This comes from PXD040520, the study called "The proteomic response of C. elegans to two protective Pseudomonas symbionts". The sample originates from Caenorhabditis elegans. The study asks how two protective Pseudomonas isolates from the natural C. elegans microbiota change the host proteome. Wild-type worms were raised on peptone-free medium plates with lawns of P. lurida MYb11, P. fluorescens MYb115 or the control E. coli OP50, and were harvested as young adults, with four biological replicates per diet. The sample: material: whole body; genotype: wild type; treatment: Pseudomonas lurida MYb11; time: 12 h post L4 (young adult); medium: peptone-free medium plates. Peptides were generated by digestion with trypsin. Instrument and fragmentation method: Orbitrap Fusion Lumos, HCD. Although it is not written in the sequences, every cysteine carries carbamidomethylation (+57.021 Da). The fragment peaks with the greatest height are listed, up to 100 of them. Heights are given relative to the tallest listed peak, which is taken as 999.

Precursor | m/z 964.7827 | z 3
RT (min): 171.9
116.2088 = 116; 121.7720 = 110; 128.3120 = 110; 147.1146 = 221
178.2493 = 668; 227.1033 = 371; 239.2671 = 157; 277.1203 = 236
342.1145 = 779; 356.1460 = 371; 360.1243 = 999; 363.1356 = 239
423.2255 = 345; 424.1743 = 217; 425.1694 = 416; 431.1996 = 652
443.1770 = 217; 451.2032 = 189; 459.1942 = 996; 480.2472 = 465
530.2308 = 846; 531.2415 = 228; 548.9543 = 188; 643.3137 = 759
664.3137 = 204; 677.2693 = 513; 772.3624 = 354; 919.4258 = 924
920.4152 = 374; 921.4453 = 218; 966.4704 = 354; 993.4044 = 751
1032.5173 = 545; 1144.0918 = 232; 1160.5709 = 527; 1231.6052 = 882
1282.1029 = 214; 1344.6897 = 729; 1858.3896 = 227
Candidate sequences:
#1 [Gln->pyro-Glu]-QTM[Oxidation]VAM[Oxidation]SQTPEESLLAQLFEYGFEK 99%
Chemical formula: C128H194N28O44S2
Theoretical neutral mass: 2891.3245 Da
Intensity explained: 75%
Bond coverage: 15 of 24
Source protein: Puromycin-sensitive aminopeptidase (pam-1, Q4TT88)
Position in protein: 804-828
Protein's organism: Caenorhabditis elegans
Precursor neutral mass: 2891.326 Da
Order not fixed by the main ion series: Q1-M3, S7-T9, P10-L14, F23-E24
Annotated peaks:
mz,ion
360.1243,b3
459.1942,b4
919.4258,y7
1231.6052,y10
530.2308,b5
342.1145,b3-H2O
643.3137,y5
993.4044,b9
1344.6897,y11
431.1996,a4
1032.5173,y8
1160.5709,y9
677.2693,b6
480.2472,y4
227.1033,PE internal
356.1460,PEE internal
772.3624,y6
423.2255,y3
363.1356,M[Oxidation]SQ internal
277.1203,FE internal
147.1146,y1
443.1770,PEES internal